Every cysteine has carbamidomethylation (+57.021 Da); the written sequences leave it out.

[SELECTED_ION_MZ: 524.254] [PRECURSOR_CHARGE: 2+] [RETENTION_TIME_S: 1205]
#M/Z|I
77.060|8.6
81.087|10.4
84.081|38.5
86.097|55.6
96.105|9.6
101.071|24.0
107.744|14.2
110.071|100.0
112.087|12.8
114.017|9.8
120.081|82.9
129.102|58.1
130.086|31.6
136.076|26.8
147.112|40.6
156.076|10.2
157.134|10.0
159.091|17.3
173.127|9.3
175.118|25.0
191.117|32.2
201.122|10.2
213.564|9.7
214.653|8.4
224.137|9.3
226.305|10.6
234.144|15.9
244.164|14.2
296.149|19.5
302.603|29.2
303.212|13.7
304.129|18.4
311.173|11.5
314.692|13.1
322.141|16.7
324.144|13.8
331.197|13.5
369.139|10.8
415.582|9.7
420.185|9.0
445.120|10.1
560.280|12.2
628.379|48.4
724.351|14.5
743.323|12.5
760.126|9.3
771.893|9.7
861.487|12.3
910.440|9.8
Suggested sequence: HWNFSAASK
Chance of being right: 99%
Also possible: none in contention
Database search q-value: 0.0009
Organism: Aspergillus brasiliensis
Residues the ladder does not order: N3-A6
Peaks accounted for:
147.112,y1
234.144,y2
910.440,y8
324.144,b2
743.323,b6
129.102,y1-H2O
130.086,y1-NH3
296.149,a2
420.185,internal-NFSA
84.081,K-NH3 immonium
110.071,H immonium
120.081,F immonium
159.091,W immonium

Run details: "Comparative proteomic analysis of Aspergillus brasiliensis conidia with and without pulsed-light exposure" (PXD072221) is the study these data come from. Sample organism: Aspergillus brasiliensis CBS 101740. Cleaved with trypsin. The instrument was Q Exactive HF.